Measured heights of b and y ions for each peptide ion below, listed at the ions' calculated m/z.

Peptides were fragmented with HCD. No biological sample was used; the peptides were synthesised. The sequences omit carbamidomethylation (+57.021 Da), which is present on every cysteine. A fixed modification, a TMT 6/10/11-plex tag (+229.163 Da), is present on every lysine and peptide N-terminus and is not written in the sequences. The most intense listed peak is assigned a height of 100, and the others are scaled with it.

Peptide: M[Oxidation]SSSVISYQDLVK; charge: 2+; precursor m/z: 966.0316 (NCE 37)
376.276 100% y1
377.206 11% b1
464.238 2% b2
475.344 36% y2
551.270 4% b3
588.428 62% y3
638.302 9% b4
703.455 20% y4
737.370 14% b5
831.514 16% y5
850.454 11% b6
937.486 4% b7
994.577 18% y6
1081.609 36% y7
1194.693 16% y8
1293.762 7% y9
1343.635 5% b10
1380.794 5% y10
1456.719 2% b11
1467.826 7% y11
1554.858 7% y12

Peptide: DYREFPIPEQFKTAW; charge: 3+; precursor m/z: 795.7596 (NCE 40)
205.097 12% y1
276.134 5% y2
332.684 20% b3²⁺
345.197 42% b1
397.206 32% b4²⁺
470.740 29% b5²⁺
508.260 7% b2
519.266 100% b6²⁺
575.808 33% b7²⁺
618.335 2% y8²⁺
624.335 9% b8²⁺
664.362 6% b3
688.856 18% b9²⁺
734.440 25% y4
752.885 19% b10²⁺
793.404 7% b4
826.420 7% b11²⁺
881.508 15% y5
940.473 9% b5
1009.567 11% y6
1021.041 19% y14²⁺
1037.525 7% b6
1138.609 6% y7
1150.609 16% b7
1235.662 33% y8
1348.746 5% y9
1376.705 5% b9
1445.799 3% y10
1504.763 2% b10

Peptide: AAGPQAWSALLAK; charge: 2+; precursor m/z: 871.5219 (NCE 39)
301.207 83% b1
372.244 75% b2
376.276 100% y1
429.266 66% b3
447.313 76% y2
560.397 52% y3
654.377 51% b5
673.481 33% y4
725.414 65% b6
744.518 27% y5
831.550 51% y6
911.494 22% b7
998.526 19% b8
1017.629 28% y7
1069.563 22% b9
1088.667 15% y8
1182.647 21% b10
1295.731 13% b11
1313.778 9% y10
1366.768 6% b12
1370.799 8% y11
1441.836 6% y12

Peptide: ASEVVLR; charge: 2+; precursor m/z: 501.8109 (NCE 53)
175.119 77% y1
288.203 9% y2
301.207 22% b1
387.271 3% y3
388.239 31% b2
486.340 6% y4
517.282 100% b3
615.382 2% y5
616.350 17% b4
702.414 1% y6
715.419 1% b5

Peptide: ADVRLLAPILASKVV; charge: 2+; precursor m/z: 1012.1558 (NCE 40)
301.207 17% b1
416.234 66% b2
515.303 14% b3
533.335 5% b8²⁺
574.413 21% y3
589.877 5% b9²⁺
646.419 7% b10²⁺
661.445 33% y4
671.404 25% b4
681.937 11% b11²⁺
725.453 4% b12²⁺
732.482 31% y5
755.008 23% y12²⁺
784.488 7% b5
804.542 100% y13²⁺
845.566 17% y6
897.572 9% b6
904.082 35% b13²⁺
953.616 10% b14²⁺
968.609 8% b7
1055.703 36% y8
1126.740 14% y9
1178.746 8% b9
1239.824 6% y10
1352.908 9% y11
1362.867 6% b11

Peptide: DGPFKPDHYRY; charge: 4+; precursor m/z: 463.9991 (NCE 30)
182.081 3% y1
319.656 17% y4²⁺
338.182 3% y2
345.197 5% b1
377.169 3% y5²⁺
402.219 64% b2
403.219 13% y7³⁺
425.696 40% y6²⁺
451.584 3% b8³⁺
499.271 4% b3
501.246 13% y3
502.302 100% b5²⁺
503.600 3% y10³⁺
557.972 4% b10³⁺
604.325 12% y7²⁺
608.342 18% b7²⁺
638.305 18% y4
646.340 3% b4
677.859 4% y8²⁺
753.331 8% y5
850.384 23% y6

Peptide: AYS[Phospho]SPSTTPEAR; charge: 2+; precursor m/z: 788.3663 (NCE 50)
175.119 87% y1
246.156 97% y2
301.207 100% b1
375.199 2% y3
464.271 30% b2
472.251 27% y4
573.299 5% y5
674.347 3% y6
761.379 1% y7
858.432 6% y8
945.464 2% y9

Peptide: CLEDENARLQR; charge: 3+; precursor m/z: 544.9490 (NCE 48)
175.119 80% y1
303.178 23% y2
322.204 5% y5²⁺
379.225 13% y6²⁺
390.201 100% b1
416.262 34% y3
443.746 29% y7²⁺
501.260 7% y8²⁺
503.285 42% b2
609.293 2% b8²⁺
622.323 3% y10²⁺
632.328 25% b3
747.354 48% b4
876.397 5% b5
990.440 3% b6
1061.477 2% b7